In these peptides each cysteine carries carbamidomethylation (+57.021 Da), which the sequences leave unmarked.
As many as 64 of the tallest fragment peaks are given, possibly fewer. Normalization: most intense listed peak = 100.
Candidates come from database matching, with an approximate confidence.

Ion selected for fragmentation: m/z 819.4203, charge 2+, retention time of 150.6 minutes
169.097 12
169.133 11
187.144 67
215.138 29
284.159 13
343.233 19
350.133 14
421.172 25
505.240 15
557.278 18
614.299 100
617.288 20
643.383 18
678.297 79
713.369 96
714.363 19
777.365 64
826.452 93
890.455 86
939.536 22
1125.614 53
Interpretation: TLSFDAIIVGGGGAGM[Oxidation]R, probability 0.90
PTMs: oxidation on M16; Chemical formula: C70H116N20O23S; Matched intensity: 83%; Bond coverage: 4 of 16; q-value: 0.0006; Source protein: Succinate dehydrogenase flavoprotein subunit (sdhA, Q9I3D5); Protein's organism: Pseudomonas aeruginosa; Residues the ladder does not order: T1-L2, S3-I7, G10-R17
Peak assignments: 187.14 [a2], 215.14 [b2], 284.16 [b3-H2O], 350.13 [int. SFD], 421.17 [int. SFDA], 557.28 [y7-CH4SO], 614.30 [y8-CH4SO], 617.29 [b6-H2O], 678.30 [y8], 713.37 [y9-CH4SO], 777.37 [y9], 826.45 [y10-CH4SO], 890.46 [y10], 939.54 [y11-CH4SO]

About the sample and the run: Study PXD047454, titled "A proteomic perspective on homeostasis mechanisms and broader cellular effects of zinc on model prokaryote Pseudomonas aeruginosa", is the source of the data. Sample from Pseudomonas aeruginosa PAO1. The sample: material: cells; medium: M9 minimal medium; time: 16 h (mid-log phase). Protein cleavage by trypsin. Instrument | Q Exactive.